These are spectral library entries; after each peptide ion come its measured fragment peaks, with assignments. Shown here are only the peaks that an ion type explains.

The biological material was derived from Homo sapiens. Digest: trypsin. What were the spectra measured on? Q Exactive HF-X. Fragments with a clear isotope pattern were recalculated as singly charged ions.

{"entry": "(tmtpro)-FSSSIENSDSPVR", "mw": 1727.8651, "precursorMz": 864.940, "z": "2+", "mass_to_charge": [112.087, 157.108, 158.092, 169.134, 175.119, 185.092, 197.128, 257.161, 284.160, 305.214, 354.214, 371.240, 424.288, 440.262, 441.245, 452.283, 458.272, 539.315, 556.274, 573.300, 626.348, 660.332, 685.385, 695.370, 713.380, 757.348, 774.375, 798.469, 808.453, 826.464, 903.418, 955.507, 1016.502, 1069.550, 1103.533, 1190.565, 1271.609, 1277.598, 1340.625, 1358.640], "RelativeIntensity": [2, 2, 2, 5, 24, 2, 5, 2, 2, 8, 14, 10, 8, 3, 6, 13, 100, 5, 2, 2, 4, 3, 1, 3, 9, 3, 14, 3, 2, 6, 4, 7, 3, 3, 4, 5, 8, 13, 1, 3], "assignment": ["R-NH3 immonium", "y1-H2O+", "y1-NH3+", "internal-PV-CO", "y1+", "internal-SP", "internal-PV", "y2-NH3+", "internal-SPV", "tag ion", "y3-NH3+", "y3+", "a1+", "y4-H2O+", "y4-NH3+", "b1+", "y4+", "b2+", "y5-NH3+", "y5+", "b3+", "y6+", "a4+", "b4-H2O+", "b4+", "y7-NH3+", "y7+", "a5+", "b5-H2O+", "b5+", "y8+", "b6+", "y9+", "b7+", "y10+", "y11+", "b9+", "y12+", "b10-H2O+", "b10+"]}
Estimated probability: 0.99